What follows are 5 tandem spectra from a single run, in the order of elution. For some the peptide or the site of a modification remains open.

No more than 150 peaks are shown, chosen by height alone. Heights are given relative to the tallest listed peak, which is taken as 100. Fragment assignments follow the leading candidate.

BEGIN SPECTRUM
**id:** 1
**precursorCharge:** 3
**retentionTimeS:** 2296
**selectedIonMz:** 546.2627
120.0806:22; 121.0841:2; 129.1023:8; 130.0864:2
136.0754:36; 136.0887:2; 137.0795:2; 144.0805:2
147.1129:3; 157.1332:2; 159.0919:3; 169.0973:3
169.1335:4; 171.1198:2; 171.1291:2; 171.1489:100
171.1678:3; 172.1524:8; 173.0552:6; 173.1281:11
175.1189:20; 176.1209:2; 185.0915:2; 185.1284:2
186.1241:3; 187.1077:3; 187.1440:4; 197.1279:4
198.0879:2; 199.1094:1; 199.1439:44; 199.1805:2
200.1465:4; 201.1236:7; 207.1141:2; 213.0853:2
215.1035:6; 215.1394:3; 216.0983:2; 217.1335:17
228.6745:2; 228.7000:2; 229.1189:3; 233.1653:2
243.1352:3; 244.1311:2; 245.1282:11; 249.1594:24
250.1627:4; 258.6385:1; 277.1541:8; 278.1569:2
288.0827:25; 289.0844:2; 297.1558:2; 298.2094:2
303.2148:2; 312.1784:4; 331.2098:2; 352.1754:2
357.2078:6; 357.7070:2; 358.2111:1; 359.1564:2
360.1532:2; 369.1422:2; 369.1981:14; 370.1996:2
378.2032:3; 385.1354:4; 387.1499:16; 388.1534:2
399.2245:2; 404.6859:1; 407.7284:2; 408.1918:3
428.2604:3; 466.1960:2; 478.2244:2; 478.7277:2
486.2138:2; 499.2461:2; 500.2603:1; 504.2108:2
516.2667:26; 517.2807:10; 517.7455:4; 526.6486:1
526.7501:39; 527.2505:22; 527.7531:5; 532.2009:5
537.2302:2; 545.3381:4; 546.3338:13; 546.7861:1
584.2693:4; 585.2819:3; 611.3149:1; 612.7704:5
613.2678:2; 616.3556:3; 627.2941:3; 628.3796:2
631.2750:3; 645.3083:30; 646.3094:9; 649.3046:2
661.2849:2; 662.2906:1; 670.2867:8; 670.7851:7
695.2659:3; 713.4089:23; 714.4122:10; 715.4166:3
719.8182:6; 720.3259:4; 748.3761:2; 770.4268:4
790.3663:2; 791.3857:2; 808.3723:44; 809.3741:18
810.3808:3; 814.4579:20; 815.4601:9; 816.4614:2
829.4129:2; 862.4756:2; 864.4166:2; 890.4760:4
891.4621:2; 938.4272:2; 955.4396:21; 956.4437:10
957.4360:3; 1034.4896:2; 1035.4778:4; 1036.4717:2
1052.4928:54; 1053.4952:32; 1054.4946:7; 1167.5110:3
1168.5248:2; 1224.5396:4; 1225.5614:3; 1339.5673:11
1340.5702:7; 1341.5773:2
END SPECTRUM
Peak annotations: 175.1189 [y1 +R]; 312.1784 [y2 +H]; 369.1981 [y3 +G]; 516.2667 [y4 +F]; 258.6385 [y4(2+)]; 645.3083 [y5 +E]; 808.3723 [y6 +Y]; 404.6859 [y6(2+)]; 955.4396 [y7 +F]; 478.2244 [y7(2+)]; 1052.4928 [y8 +P]; 526.7501 [y8(2+)]; 1167.5110 [y9 +D]; 584.2693 [y9(2+)]; 1224.5396 [y10 +G]; 612.7704 [y10(2+)]; 1339.5673 [y11 +N[+0.9840]]; 670.2867 [y11(2+)]; 719.8182 [y12(2+) +V]; 199.1439 [b2 +VV]; 298.2094 [b3 +V]; 585.2819 [b6 +N[+0.9840]GD]; 829.4129 [b8 +PF]; 352.1754 [y3-NH3]; 627.2941 [y5-H2O]; 790.3663 [y6-H2O]; 1034.4896 [y8-H2O]; 517.7455 [y8-H2O(2+)]; 661.2849 [y11-H2O(2+)]; 171.1489 [a2]; 173.0552 [int. N[+0.9840]G]; 185.0915 [int. DP-CO]; 187.1077 [int. VN[+0.9840]-CO]; 213.0853 [int. DP]; 215.1035 [int. VN[+0.9840]]; 217.1335 [int. PF-CO]; 245.1282 [int. PF]; 288.0827 [int. N[+0.9840]GD]; 360.1532 [int. DPF]; 385.1354 [int. N[+0.9840]GDP]; 387.1499 [int. VN[+0.9840]GD]; 408.1918 [int. PFY]; 537.2302 [int. PFYE]; 120.0806 [immonium F]; 136.0754 [immonium Y]; 121.0841 [immonium F 13C]; 137.0795 [immonium Y 13C]; 172.1524 [a2 13C]; 176.1209 [y1 13C]; 200.1465 [b2 13C]; 289.0844 [int. N[+0.9840]GD 13C]; 370.1996 [y3 13C]; 388.1534 [int. VN[+0.9840]GD 13C]; 478.7277 [y7(2+) 13C]; 527.2505 [y8(2+) 13C]; 527.7531 [y8(2+) 13C2]; 613.2678 [y10(2+) 13C]; 646.3094 [y5 13C]; 670.7851 [y11(2+) 13C]; 720.3259 [y12(2+) 13C]; 809.3741 [y6 13C]; 810.3808 [y6 13C2]; 956.4437 [y7 13C]; 1053.4952 [y8 13C]; 1054.4946 [y8 13C2]; 1340.5702 [y11 13C]; 1341.5773 [y11 13C2]
What it could be:
1) VVVN[+0.9840]GDPFYEFGHR	near certain
Cleavages seen: 12 of 13

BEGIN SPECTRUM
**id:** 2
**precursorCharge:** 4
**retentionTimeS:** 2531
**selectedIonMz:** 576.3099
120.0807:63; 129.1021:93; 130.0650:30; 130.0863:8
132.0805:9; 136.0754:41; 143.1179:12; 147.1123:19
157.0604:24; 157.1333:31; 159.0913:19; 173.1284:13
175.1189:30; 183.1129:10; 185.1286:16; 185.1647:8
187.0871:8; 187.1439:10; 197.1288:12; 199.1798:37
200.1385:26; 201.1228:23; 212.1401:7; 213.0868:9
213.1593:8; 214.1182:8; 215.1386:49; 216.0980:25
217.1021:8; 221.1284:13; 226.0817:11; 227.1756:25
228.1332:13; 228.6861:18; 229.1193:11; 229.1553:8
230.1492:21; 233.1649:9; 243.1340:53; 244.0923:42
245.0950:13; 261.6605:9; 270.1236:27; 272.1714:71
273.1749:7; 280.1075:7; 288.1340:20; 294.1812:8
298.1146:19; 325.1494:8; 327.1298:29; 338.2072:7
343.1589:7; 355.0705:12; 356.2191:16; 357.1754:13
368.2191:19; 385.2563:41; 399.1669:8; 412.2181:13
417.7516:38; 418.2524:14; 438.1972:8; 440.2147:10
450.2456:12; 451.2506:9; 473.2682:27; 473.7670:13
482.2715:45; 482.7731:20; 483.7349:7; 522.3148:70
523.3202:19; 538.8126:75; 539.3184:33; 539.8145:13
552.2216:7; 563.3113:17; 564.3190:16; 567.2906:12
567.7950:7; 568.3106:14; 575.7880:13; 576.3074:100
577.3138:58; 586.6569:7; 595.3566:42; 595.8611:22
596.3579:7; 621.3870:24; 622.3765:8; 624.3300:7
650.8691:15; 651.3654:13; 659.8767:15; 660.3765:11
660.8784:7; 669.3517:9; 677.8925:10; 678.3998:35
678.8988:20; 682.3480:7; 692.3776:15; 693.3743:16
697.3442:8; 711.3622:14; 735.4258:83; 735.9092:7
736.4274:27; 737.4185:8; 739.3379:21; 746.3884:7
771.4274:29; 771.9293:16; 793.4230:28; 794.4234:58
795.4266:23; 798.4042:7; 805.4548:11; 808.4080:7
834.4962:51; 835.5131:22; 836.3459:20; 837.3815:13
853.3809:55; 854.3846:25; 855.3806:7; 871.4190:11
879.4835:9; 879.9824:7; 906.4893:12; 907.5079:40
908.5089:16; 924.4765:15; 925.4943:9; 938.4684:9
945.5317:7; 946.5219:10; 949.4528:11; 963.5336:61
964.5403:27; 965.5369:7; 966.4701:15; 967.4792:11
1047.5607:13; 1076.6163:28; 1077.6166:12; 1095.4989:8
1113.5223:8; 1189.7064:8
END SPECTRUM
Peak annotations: 175.1189 [y1 +R]; 272.1714 [y2 +P]; 385.2563 [y3 +L]; 522.3148 [y4 +H]; 261.6605 [y4(2+)]; 621.3870 [y5 +V]; 735.4258 [y6 +N]; 368.2191 [y6(2+)]; 834.4962 [y7 +V]; 417.7516 [y7(2+)]; 963.5336 [y8 +E]; 482.2715 [y8(2+)]; 1076.6163 [y9 +L]; 538.8126 [y9(2+)]; 1189.7064 [y10 +L]; 595.3566 [y10(2+)]; 659.8767 [y11(2+) +E]; 879.4835 [y15(2+)]; 586.6569 [y15(3+)]; 1113.5223 [b9]; 945.5317 [y8-H2O]; 473.2682 [y8-H2O(2+)]; 650.8691 [y11-H2O(2+)]; 298.1146 [b2-H2O]; 399.1669 [b3-H2O]; 739.3379 [b6-H2O]; 853.3809 [b7-H2O]; 966.4701 [b8-H2O]; 483.7349 [b8-H2O(2+)]; 1095.4989 [b9-H2O]; 288.1340 [a2]; 576.3074 [precursor(4+)]; 327.1298 [int. PDN]; 338.2072 [int. LEL-H2O]; 343.1589 [int. DNL]; 356.2191 [int. LEL]; 357.1754 [int. NLE]; 440.2147 [int. PDNL]; 450.2456 [int. VNVH]; 159.0913 [immonium W]; 273.1749 [y2 13C]; 418.2524 [y7(2+) 13C]; 473.7670 [y8-H2O(2+) 13C]; 482.7731 [y8(2+) 13C]; 523.3202 [y4 13C]; 539.3184 [y9(2+) 13C]; 595.8611 [y10(2+) 13C]; 596.3579 [y10(2+) 13C2]; 651.3654 [y11-H2O(2+) 13C]; 660.3765 [y11(2+) 13C]; 660.8784 [y11(2+) 13C2]; 736.4274 [y6 13C]; 854.3846 [b7-H2O 13C]; 855.3806 [b7-H2O 13C2]; 879.9824 [y15(2+) 13C]; 964.5403 [y8 13C]; 965.5369 [y8 13C2]; 967.4792 [b8-H2O 13C]; 1077.6166 [y9 13C]
What it could be:
1) EWTKPDNLELLEVNVHLPR	near certain
Cleavages seen: 12 of 18 | Species: Sus scrofa

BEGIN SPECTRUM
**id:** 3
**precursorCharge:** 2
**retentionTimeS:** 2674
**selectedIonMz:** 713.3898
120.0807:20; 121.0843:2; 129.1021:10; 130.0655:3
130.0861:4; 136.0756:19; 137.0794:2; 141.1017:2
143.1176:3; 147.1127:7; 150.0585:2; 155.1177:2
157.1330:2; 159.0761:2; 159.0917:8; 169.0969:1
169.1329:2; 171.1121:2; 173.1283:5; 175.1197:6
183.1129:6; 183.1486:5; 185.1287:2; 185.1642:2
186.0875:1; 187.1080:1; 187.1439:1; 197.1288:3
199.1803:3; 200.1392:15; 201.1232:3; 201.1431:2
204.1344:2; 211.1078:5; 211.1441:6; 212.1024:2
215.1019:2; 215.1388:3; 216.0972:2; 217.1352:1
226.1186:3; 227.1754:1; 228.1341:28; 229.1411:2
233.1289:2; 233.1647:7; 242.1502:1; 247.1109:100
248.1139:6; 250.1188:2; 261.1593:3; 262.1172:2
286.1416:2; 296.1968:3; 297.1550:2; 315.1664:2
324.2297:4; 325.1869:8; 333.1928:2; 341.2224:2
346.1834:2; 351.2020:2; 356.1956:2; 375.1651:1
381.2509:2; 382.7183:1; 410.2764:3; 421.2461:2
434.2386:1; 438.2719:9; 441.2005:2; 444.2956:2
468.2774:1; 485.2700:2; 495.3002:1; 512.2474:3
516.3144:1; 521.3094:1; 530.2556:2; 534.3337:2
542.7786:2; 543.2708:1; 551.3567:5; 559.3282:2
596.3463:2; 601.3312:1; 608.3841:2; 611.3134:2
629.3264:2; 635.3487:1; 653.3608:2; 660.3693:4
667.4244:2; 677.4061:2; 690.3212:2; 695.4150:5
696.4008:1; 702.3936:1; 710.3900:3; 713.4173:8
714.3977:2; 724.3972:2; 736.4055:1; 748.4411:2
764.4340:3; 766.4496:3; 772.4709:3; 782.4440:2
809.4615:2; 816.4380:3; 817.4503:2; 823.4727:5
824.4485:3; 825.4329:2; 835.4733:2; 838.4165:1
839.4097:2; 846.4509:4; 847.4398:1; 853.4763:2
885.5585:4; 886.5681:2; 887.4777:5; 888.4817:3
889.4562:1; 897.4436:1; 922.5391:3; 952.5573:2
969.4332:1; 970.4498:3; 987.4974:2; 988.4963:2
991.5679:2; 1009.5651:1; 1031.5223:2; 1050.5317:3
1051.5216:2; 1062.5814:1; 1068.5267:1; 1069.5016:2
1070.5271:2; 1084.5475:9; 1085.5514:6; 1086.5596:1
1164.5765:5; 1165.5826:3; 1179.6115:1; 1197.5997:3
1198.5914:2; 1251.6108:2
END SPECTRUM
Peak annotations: 147.1127 [y1 +K]; 710.3900 [y6]; 987.4974 [y8 +YN]; 1084.5475 [y9 +P]; 542.7786 [y9(2+)]; 228.1341 [b2 +IN]; 341.2224 [b3 +L]; 438.2719 [b4 +P]; 601.3312 [b5 +Y]; 129.1021 [y1-H2O]; 130.0861 [y1-NH3]; 211.1078 [b2-NH3]; 421.2461 [b4-NH3]; 1031.5223 [b9-NH3]; 200.1392 [a2]; 410.2764 [a4]; 325.1869 [int. NLP]; 375.1651 [int. PYN]; 120.0807 [immonium F]; 136.0756 [immonium Y]; 121.0843 [immonium F 13C]; 137.0794 [immonium Y 13C]; 201.1431 [a2 13C]; 988.4963 [y8 13C]; 1085.5514 [y9 13C]; 1086.5596 [y9 13C2]
What it could be:
1) INLPYNFSVMVK at M+1	very likely
Cleavages seen: 6 of 11

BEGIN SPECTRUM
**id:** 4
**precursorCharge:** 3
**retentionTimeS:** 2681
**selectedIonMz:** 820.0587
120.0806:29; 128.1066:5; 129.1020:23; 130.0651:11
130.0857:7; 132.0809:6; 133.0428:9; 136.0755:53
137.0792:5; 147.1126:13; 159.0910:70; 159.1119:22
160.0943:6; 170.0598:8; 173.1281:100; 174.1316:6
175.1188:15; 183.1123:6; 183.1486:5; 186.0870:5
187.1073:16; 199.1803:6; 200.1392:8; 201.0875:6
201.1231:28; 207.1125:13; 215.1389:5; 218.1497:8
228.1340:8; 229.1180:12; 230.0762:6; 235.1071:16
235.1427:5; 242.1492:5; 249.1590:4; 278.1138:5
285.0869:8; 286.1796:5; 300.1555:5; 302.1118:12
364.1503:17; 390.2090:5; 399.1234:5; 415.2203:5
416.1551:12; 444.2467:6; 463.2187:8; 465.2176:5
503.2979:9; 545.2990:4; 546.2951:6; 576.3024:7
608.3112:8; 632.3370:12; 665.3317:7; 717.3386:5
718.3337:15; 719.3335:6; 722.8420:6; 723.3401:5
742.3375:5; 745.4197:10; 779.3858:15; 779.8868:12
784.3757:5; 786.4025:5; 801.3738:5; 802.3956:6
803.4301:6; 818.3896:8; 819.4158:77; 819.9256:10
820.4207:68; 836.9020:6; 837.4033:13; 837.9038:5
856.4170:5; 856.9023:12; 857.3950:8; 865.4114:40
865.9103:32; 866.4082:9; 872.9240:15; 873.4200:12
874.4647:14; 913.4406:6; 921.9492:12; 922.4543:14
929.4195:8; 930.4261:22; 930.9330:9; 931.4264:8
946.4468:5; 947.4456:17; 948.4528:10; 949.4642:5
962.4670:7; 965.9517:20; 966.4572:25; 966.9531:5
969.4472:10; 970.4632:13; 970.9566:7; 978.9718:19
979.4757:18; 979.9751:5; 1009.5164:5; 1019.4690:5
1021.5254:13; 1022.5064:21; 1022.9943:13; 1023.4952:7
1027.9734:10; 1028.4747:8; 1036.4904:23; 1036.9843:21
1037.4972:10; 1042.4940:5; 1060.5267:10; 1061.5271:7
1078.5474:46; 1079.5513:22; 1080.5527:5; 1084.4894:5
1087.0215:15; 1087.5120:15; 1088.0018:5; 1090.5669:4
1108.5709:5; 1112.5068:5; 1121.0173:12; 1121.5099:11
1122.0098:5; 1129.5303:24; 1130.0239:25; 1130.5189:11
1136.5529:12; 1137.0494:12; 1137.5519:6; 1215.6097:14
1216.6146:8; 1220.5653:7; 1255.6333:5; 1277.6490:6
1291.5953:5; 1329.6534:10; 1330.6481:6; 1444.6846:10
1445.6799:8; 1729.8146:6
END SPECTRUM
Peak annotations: 147.1126 [y1 +K]; 218.1497 [y2 +A]; 718.3337 [y7]; 947.4456 [y9 +QT]; 1060.5267 [y10 +L]; 1220.5653 [y11 +C[+57.0215]]; 1291.5953 [y12 +A]; 235.1071 [b2 +YA]; 364.1503 [b3 +E]; 463.2187 [b4 +V]; 576.3024 [b5 +L]; 803.4301 [b7 +LN]; 129.1020 [y1-H2O]; 130.0857 [y1-NH3]; 200.1392 [y2-H2O]; 201.1231 [y2-NH3]; 801.3738 [y8-H2O]; 465.2176 [y9-H2O(2+)]; 786.4025 [b7-NH3]; 207.1125 [a2]; 300.1555 [int. AEV]; 133.0428 [immonium C(cam)]; 136.0755 [immonium Y]; 137.0792 [immonium Y 13C]; 719.3335 [y7 13C]; 948.4528 [y9 13C]; 949.4642 [y9 13C2]; 1061.5271 [y10 13C]
What it could be:
1) YAEVLLNYAEAC[+57.0215]LQTGDQAEAK at M+1	near certain
Cleavages seen: 12 of 21

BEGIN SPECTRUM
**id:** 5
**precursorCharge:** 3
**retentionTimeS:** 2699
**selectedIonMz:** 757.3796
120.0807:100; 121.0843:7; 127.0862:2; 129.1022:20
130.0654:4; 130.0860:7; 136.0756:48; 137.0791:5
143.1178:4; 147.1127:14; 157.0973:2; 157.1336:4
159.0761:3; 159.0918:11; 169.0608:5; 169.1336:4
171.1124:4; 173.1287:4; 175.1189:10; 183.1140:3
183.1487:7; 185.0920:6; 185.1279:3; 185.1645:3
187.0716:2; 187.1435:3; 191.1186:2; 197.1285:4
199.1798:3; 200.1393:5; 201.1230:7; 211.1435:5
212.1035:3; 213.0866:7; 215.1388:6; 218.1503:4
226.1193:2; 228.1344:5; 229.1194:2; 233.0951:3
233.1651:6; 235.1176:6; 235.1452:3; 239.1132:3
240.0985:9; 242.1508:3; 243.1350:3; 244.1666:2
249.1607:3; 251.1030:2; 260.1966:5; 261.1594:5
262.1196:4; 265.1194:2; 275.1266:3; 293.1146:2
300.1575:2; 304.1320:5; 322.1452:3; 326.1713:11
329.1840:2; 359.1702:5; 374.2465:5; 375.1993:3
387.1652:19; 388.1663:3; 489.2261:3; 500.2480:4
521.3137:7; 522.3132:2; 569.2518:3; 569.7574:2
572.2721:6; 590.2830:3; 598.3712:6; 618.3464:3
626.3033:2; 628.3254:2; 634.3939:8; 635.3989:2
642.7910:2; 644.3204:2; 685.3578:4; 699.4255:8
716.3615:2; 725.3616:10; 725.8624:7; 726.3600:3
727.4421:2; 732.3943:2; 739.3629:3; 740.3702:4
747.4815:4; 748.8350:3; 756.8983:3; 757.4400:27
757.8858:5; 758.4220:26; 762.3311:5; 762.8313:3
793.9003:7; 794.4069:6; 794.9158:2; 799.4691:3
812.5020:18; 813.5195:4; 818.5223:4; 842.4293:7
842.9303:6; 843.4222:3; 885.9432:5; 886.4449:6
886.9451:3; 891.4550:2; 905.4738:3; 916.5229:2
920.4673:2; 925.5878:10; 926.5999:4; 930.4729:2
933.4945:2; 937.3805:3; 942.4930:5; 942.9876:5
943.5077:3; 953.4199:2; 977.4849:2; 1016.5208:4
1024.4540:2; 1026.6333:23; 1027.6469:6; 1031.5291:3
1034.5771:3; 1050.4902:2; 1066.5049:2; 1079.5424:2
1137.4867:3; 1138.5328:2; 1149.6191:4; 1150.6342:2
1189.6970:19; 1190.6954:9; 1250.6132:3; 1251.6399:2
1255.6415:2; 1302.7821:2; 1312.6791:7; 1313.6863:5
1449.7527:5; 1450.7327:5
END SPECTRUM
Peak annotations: 147.1127 [y1 +K]; 260.1966 [y2 +I]; 374.2465 [y3 +N]; 521.3137 [y4 +F]; 261.1594 [y4(2+)]; 634.3939 [y5 +L]; 747.4815 [y6 +I]; 818.5223 [y7 +A]; 1034.5771 [y9 +SE]; 1149.6191 [y10 +D]; 1312.6791 [y11 +Y]; 1449.7527 [y12 +H]; 725.3616 [y12(2+)]; 793.9003 [y13(2+) +H]; 842.4293 [y14(2+) +P]; 885.9432 [y15(2+) +S]; 942.4930 [y16(2+) +L]; 169.0608 [b2 +AN[-17.0265]]; 240.0985 [b3 +A]; 387.1652 [b4 +F]; 500.2480 [b5 +L]; 762.3311 [b14(2+)]; 129.1022 [y1-H2O]; 130.0860 [y1-NH3]; 716.3615 [y12-H2O(2+)]; 933.4945 [y16-H2O(2+)]; 212.1035 [a3]; 359.1702 [a4]; 157.0973 [int. SP-CO]; 157.1336 [int. AI-CO]; 173.1287 [int. LS-CO]; 183.1140 [int. LS-H2O]; 185.0920 [int. SP]; 185.1279 [int. AI]; 200.1393 [int. NI-CO]; 201.1230 [int. LS]; 228.1344 [int. NI]; 235.1176 [int. PH]; 262.1196 [int. FN]; 275.1266 [int. HH]; 120.0807 [immonium F]; 136.0756 [immonium Y]; 121.0843 [immonium F 13C]; 137.0791 [immonium Y 13C]; 388.1663 [b4 13C]; 522.3132 [y4 13C]; 635.3989 [y5 13C]; 725.8624 [y12(2+) 13C]; 726.3600 [y12(2+) 13C2]; 762.8313 [b14(2+) 13C]; 794.4069 [y13(2+) 13C]; 794.9158 [y13(2+) 13C2]; 842.9303 [y14(2+) 13C]; 886.4449 [y15(2+) 13C]; 886.9451 [y15(2+) 13C2]; 942.9876 [y16(2+) 13C]; 1313.6863 [y11 13C]
What it could be:
1) AN[-17.0265]AFLSPHHYDSEAILFNIK	likely

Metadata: For digestion, trypsin was used. Mass spectrometer: Q Exactive HF. Fragmentation method: HCD.